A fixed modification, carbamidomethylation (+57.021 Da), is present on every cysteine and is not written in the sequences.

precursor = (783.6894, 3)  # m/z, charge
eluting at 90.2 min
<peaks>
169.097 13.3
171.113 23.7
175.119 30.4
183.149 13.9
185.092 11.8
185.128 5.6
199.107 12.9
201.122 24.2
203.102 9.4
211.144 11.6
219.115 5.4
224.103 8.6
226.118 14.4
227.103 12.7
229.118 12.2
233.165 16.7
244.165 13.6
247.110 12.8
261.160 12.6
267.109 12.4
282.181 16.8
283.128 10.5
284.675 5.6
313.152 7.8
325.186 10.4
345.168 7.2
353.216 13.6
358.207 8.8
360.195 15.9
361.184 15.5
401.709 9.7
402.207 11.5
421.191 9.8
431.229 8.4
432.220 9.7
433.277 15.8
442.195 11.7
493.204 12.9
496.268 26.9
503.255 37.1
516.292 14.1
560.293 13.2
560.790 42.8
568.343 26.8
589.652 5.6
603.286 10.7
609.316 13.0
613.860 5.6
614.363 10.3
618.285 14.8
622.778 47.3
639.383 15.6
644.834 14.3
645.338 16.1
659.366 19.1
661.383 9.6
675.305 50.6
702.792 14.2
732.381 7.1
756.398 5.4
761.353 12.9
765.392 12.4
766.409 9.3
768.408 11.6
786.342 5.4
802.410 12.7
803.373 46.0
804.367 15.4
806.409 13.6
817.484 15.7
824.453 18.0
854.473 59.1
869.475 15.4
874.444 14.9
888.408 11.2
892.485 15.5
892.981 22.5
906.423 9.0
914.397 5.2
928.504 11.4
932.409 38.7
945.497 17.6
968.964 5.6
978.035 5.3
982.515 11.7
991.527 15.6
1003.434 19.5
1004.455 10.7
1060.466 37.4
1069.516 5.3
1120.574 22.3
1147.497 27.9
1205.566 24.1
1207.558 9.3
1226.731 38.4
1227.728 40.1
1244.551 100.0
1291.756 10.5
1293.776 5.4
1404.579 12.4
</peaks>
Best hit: FLCTPLAAACPSGAEQGDAAGER 0.99
Molecular formula: C97H153N29O35S2
Calculated mass: 2348.0525 Da
Precursor error: -2.6 ppm
Explained intensity: 34%
Backbone bonds with an ion: 16 of 22
Taxon: Mus musculus
Precursor neutral mass: 2348.046 Da
Labelled peaks: 175.119 -> y1 | 233.165 -> a2 | 261.160 -> b2 | 282.181 -> PLA internal | 313.152 -> PSGA internal | 353.216 -> PLAA internal | 361.184 -> y3 | 421.191 -> b3 | 432.220 -> y4 | 442.195 -> PSGAE internal | 503.255 -> y5 | 618.285 -> y6 | 622.778 -> y13^2 | 675.305 -> y7 | 702.792 -> y14^2 | 732.381 -> b6 | 786.342 -> y8-NH3 | 874.444 -> b8 | 914.397 -> y9-H2O | 932.409 -> y9 | 1003.434 -> y10 | 1060.466 -> y11 | 1147.497 -> y12 | 1244.551 -> y13 | 1404.579 -> y14

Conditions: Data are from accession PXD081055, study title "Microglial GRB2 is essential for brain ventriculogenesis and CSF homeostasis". This sample is of Mus musculus origin. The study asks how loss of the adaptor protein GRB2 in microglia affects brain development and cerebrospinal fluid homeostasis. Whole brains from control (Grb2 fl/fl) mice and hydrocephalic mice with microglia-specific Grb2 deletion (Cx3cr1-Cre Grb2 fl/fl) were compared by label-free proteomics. Recorded for this sample: material: whole brain; genotype: microglia-specific Grb2 knockout (Cx3cr1-Cre Grb2 fl/fl); health: hydrocephalus. Peptides were generated by digestion with trypsin. Acquired on Q Exactive Plus with HCD.